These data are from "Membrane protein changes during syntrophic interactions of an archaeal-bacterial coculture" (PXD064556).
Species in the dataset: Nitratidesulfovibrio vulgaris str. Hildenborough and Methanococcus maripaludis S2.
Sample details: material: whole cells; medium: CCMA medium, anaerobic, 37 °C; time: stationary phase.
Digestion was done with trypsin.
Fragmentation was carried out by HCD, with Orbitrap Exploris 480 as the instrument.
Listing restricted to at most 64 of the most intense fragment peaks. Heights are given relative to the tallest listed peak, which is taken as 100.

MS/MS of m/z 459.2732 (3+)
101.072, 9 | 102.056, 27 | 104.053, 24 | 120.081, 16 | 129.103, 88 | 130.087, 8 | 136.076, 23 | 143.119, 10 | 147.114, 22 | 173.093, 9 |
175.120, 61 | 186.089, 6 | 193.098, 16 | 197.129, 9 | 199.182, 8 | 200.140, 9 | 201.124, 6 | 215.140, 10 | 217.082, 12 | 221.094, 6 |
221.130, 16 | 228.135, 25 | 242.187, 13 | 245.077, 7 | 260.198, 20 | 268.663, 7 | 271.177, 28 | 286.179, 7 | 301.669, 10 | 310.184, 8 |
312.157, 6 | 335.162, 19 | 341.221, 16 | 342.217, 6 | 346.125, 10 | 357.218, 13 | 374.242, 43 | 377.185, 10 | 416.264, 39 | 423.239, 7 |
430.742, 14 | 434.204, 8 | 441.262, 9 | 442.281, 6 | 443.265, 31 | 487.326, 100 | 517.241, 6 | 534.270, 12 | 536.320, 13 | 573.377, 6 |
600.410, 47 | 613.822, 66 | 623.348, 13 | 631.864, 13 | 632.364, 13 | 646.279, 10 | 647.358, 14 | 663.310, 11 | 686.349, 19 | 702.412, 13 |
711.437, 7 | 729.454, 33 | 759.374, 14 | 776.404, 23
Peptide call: IKGYGQEIINLK [almost certain]
Molecular formula: C63H106N16O18
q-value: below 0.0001
From protein: Malate dehydrogenase (mdh, Q6LZI3)
Location: 214-225
Protein's organism: Methanococcus maripaludis
Neutral mass: 1374.798 Da
Fragment matches: [(101.072, "imm(Q)"), (102.056, "imm(E)"), (129.103, "y1-H2O"), (130.087, "y1-NH3"), (136.076, "imm(Y)"), (147.114, "y1"), (242.187, "b2"), (260.198, "y2"), (341.221, "internal IIN"), (357.218, "y3-NH3"), (374.242, "y3"), (487.326, "y4"), (600.410, "y5"), (623.348, "y11-NH3++"), (631.864, "y11++"), (632.364, "y11++ M+1"), (647.358, "b6"), (711.437, "y6-H2O"), (729.454, "y6"), (759.374, "b7-NH3"), (776.404, "b7")]